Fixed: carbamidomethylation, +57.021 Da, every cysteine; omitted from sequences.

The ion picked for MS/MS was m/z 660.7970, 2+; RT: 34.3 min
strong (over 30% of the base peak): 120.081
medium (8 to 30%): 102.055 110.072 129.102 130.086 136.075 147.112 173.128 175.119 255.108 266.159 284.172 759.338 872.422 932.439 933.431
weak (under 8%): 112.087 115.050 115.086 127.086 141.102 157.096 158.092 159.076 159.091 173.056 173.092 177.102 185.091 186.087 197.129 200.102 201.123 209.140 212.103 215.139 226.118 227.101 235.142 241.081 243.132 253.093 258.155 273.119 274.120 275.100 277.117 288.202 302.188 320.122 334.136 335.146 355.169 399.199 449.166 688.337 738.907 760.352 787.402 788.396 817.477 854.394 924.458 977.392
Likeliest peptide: DGFEICTVDHK
Confidence: very strong, 99%
PTMs: only the fixed ones
Theoretical neutral mass: 1319.5816 Da
Explained intensity: 60%
From protein: Calcineurin-like phosphoesterase domain-containing protein (PHATRDRAFT_48680, B7G833)
Position in protein: 325-335
Order not shown by the fragments: D1-G2, C6-V8
Marked peaks: imm. E = 102.06, imm. H = 110.07, imm. F = 120.08, y(1)-H2O = 129.10, y(1)-NH3 = 130.09, y(1) = 147.11, b(2) = 173.06, TV-CO internal = 173.13, TV internal = 201.12, EI-CO internal = 215.14, EI internal = 243.13, DH internal = 253.09, y(2)-H2O = 266.16, IC internal = 274.12, FE internal = 277.12, y(2) = 284.17, b(3) = 320.12, GFE internal = 334.14, y(3) = 399.20, b(4) = 449.17, y(6) = 759.34, y(7) = 872.42

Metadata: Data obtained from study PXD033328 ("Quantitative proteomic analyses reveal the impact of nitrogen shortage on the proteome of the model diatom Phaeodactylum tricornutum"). The sample under study is from Phaeodactylum tricornutum. The sample: strain: Pt1 CCMP2561; material: cells; time: 7 days. The digestion used trypsin. The spectra come from Q Exactive HF, and fragmentation was by HCD.